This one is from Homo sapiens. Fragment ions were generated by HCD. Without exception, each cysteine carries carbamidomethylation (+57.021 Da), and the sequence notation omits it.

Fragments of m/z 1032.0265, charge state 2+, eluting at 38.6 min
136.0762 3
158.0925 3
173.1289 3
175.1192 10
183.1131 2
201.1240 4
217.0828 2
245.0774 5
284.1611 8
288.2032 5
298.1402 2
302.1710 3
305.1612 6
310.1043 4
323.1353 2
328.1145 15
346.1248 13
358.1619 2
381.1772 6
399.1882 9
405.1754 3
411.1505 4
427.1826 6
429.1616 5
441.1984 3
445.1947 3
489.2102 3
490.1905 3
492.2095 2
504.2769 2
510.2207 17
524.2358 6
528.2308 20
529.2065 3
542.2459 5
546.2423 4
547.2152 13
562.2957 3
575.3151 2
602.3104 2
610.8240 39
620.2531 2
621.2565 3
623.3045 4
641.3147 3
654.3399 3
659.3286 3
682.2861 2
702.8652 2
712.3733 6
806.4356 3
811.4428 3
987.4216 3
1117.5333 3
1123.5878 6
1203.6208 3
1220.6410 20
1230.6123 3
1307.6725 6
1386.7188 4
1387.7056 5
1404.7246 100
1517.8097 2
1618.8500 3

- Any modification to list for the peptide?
  No.

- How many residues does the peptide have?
  The peptide is 19 residues long.

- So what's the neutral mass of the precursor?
  The value is 2062.038 Da, the product of (m/z − 1.00728) and 2.

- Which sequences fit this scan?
  EDTVTIPSPPTNVHASEIR, probability 0.99

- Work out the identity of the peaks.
  175.1192 (y1); 288.2032 (y2); 504.2769 (y4); 575.3151 (y5); 712.3733 (y6); 811.4428 (y7); 1123.5878 (y10); 562.2957 (y10++); 1220.6410 (y11); 610.8240 (y11++); 1307.6725 (y12); 654.3399 (y12++); 1404.7246 (y13); 702.8652 (y13++); 1517.8097 (y14); 1618.8500 (y15); 245.0774 (b2); 346.1248 (b3); 445.1947 (b4); 546.2423 (b5); 659.3286 (b6); 158.0925 (y1-NH3); 1203.6208 (y11-NH3); 602.3104 (y11-NH3++); 1386.7188 (y13-H2O); 1387.7056 (y13-NH3); 328.1145 (b3-H2O); 427.1826 (b4-H2O); 528.2308 (b5-H2O); 641.3147 (b6-H2O); 217.0828 (a2); 173.1289 (int. TV-CO); 183.1131 (int. TV-H2O); 201.1240 (int. TV); 284.1611 (int. TVT-H2O); 302.1710 (int. TVT)

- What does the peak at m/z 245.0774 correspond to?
  m/z 245.0774 is assigned as b2, that is, the first 2 residues (ED), charge 1+.

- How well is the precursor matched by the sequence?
  The deviation from the calculated m/z of 1032.0238 is +2.6 ppm.

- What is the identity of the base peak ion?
  m/z 1404.7246 corresponds to y13, i.e. the last 13 residues (PSPPTNVHASEIR), charge 1+.

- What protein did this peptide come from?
  Myomesin-3 (MYOM3, Q5VTT5), residues 495 to 513.